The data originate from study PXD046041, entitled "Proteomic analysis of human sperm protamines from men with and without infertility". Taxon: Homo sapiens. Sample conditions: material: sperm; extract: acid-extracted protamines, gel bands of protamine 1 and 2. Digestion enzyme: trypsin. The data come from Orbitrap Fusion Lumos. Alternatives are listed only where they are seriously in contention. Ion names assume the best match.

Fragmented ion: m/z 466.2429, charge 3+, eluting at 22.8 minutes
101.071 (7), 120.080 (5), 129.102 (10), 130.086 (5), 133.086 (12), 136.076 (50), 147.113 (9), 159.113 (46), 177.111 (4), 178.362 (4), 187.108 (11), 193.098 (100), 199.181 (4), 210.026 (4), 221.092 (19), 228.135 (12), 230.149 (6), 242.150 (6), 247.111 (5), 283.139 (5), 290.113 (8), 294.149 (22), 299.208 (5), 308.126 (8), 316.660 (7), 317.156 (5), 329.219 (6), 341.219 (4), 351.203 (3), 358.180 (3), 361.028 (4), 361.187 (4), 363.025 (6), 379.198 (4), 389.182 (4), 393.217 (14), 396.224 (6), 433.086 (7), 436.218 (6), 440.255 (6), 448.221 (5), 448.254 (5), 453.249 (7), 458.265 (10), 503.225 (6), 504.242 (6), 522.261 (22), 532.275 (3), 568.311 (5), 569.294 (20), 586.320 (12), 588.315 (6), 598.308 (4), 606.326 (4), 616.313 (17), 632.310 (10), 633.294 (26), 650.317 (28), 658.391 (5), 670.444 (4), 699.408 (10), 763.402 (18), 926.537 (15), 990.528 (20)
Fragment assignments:
y1 147.113
y2 294.149
y3 393.217
y4 522.261
y5 650.317
y6 763.402
y9 990.528
b2 221.092
b3 308.126
y1-H2O 129.102
y1-NH3 130.086
y2-CH4SO 230.149
y3-CH4SO 329.219
y4-CH4SO 458.265
y4-H2O 504.242
y5-CH4SO 586.320
y5-H2O 632.310
y5-NH3 633.294
y5-H2O 2+ 316.660
y6-CH4SO 699.408
y9-CH4SO 926.537
b3-H2O 290.113
b4-H2O 389.182
b6-H2O 503.225
b7-H2O 616.313
a2 193.098
internal SV-CO 159.113
internal SV 187.108
internal GGL 228.135
internal LQ 242.150
internal VM[Oxidation] 247.111
internal GGLL 341.219
immonium Q 101.071
immonium Y 136.076
Top candidate: GYSVGGLLQEVM[Oxidation]K (very strong, 99%)
Modifications: oxidation on M12; Elemental formula: C61H101N15O20S; Monoisotopic mass: 1395.7068 Da; Backbone bonds with an ion: 9 of 12; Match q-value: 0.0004; Species: Homo sapiens; Order not fixed by the main ion series: G1-Y2, G5-L7